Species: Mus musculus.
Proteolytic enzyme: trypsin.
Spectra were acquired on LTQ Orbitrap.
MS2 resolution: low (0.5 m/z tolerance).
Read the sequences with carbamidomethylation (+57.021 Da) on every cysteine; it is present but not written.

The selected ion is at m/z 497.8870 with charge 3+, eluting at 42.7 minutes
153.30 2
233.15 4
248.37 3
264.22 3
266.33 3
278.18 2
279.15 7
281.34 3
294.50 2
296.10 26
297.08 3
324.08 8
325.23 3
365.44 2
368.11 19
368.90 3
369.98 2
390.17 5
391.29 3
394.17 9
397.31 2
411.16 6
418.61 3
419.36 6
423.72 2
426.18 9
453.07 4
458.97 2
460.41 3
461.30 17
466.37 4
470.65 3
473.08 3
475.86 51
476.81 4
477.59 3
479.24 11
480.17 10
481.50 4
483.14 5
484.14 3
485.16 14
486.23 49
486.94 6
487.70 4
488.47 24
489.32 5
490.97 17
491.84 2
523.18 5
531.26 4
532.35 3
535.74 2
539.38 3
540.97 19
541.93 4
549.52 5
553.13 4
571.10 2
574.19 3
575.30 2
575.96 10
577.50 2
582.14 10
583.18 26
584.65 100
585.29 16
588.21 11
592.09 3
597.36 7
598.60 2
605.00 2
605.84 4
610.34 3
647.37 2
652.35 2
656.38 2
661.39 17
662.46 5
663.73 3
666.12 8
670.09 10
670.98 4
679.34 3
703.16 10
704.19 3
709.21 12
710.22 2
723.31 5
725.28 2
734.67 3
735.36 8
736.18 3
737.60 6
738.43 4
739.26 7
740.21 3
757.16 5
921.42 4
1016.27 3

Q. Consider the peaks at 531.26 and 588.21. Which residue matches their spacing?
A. They sit 56.95 apart, and that matches glycine (G) (residue mass 57.02).

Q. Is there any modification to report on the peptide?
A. Yes, the peptide is modified: a heavy SILAC label on K12.

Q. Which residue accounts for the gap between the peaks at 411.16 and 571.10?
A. The spacing comes out at 159.94. That corresponds to cysteine (C) with carbamidomethylation, residue mass 160.03.

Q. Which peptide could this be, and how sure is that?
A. CYSCGEFGHIQK(+6.02) (confidence 99%)

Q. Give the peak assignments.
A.
394.17,y3 +IQK(+6.02)
531.26,y4 +H
588.21,y5 +G
735.36,y6 +F
368.11,y6^2
921.42,y8 +GE
461.30,y8^2
584.65,y10^2 +SC
324.08,b2 +CY
411.16,b3 +S
571.10,b4 +C
757.16,b6 +GE
670.09,b11^2
661.39,b11-H2O^2
296.10,a2
736.18,y6 isotope

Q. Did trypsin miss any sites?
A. No site was missed.

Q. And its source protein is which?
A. CCHC-type zinc finger nucleic acid binding protein (Cnbp, P53996), residues 120 to 131.

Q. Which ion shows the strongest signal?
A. m/z 584.65 corresponds to y10^2, i.e. the last 10 residues (SCGEFGHIQK), charge 2+.

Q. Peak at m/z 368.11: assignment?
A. Ion y6^2 is the peak at m/z 368.11: the last 6 residues (FGHIQK), charge 2+.